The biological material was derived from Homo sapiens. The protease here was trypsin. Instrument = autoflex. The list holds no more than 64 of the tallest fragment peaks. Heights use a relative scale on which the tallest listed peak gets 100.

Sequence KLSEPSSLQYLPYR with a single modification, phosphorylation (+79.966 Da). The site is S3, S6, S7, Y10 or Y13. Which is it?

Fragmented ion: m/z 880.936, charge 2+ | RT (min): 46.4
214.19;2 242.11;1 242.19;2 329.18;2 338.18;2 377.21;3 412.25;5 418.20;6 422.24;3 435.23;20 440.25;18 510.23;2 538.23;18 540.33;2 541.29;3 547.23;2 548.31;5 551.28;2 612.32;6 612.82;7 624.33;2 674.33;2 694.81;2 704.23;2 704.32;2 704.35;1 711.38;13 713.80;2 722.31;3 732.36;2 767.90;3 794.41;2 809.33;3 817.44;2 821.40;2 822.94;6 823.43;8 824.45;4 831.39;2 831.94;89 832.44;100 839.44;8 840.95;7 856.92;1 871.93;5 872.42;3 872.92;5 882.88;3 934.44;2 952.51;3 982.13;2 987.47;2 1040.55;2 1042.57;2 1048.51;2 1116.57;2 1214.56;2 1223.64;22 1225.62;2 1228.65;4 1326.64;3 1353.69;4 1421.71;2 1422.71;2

site: S3 | peptide: KLS(+79.97)EPSSLQYLPYR. Putting the modification on S3 matches b4 at 538.23, y10 2+ at 612.32 and y10 at 1223.64; putting it on S6 does not. Supporting ion data: b4 at 538.23, y10 2+ at 612.32 and y10 at 1223.64. Fit: S3, not S7. S3, not Y10, is consistent with b4 at 538.23, y6 at 839.44 and y10 at 1223.64.

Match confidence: confident
What each peak is:
338.18 → y2
435.23 → y3
548.31 → y4
711.38 → y5
839.44 → y6
952.51 → y7
1223.64 → y10
612.32 → y10 2+
242.19 → b2
538.23 → b4
722.31 → b6
809.33 → b7
1326.64 → b11
418.20 → y3-NH3
1421.71 → y12-H3PO4
767.90 → y13-H3PO4 2+
440.25 → b4-H3PO4
624.33 → b6-H3PO4
824.45 → b8-H3PO4
1228.65 → b11-H3PO4
214.19 → a2
510.23 → a4
831.94 → precursor-H3PO4 2+
871.93 → precursor-H2O 2+
872.42 → precursor-NH3 2+
329.18 → int(SLQ)
612.82 → y10 2+ isotope
832.44 → precursor-H3PO4 2+ isotope
872.92 → precursor-NH3 2+ isotope
1422.71 → y12-H3PO4 isotope